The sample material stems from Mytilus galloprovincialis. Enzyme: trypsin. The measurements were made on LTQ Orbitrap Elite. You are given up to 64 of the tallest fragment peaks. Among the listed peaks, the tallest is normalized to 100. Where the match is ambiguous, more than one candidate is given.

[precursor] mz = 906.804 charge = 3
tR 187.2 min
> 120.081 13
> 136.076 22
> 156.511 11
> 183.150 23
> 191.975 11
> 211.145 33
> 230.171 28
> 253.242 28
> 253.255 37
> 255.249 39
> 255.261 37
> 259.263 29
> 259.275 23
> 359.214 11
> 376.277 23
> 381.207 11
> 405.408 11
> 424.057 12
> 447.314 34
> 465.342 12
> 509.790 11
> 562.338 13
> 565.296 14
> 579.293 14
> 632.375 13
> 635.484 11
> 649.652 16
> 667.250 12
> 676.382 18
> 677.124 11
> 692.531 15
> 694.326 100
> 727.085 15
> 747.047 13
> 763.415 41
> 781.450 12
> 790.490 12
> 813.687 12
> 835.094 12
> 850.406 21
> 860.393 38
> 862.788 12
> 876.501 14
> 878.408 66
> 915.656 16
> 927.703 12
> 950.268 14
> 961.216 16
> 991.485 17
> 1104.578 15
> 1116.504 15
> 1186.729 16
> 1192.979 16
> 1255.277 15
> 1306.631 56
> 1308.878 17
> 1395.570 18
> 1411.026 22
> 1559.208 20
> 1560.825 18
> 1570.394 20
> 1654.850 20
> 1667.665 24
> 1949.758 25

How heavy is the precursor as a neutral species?
Take the m/z, subtract 1.00728, multiply what remains by 3, and you get 2717.390 Da.

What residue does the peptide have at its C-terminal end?
K, that is, lysine.

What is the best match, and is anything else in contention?
(+229.16)-EGYDPSIISDPLYYLSNDAK(+229.16) (99%)

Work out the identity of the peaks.
136.076: Y immonium
230.171: intact tag
359.214: b1
376.277: y1
447.314: y2
562.338: y3
579.293: b3
676.382: y4
694.326: b4
763.415: y5
860.393: b6-18
876.501: y6
878.408: b6
991.485: b7
1104.578: b8
1306.631: b10

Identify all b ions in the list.
b1, b3, b4, b6, b7, b8 and b10.

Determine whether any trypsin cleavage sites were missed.
None present.